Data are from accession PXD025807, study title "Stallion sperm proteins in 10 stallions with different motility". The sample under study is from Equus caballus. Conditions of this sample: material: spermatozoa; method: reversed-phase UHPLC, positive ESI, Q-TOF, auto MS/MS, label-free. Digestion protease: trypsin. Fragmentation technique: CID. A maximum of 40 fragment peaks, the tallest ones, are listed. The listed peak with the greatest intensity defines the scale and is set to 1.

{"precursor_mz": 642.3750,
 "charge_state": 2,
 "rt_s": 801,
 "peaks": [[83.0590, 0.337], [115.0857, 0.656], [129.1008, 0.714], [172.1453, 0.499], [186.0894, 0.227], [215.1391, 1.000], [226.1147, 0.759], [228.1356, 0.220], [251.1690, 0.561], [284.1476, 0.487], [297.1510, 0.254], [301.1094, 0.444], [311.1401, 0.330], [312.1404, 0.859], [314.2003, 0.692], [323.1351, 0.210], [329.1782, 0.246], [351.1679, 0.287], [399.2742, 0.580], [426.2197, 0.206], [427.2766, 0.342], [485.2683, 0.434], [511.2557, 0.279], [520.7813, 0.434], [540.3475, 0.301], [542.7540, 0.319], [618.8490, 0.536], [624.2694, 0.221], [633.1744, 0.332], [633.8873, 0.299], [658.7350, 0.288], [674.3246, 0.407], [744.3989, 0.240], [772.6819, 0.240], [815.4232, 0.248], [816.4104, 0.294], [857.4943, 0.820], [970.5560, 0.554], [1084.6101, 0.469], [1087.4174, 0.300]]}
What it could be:
* KANILPATSVNR - 90%
Chemical formula: C55H98N18O17
Error: -0.2 ppm
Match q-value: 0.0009
Observed mass: 1282.735 Da
Peak labels:
y8	857.49
y9	970.56
a2	172.15
y10	1084.61
b5	540.35
b3-NH3	297.15
y7	744.40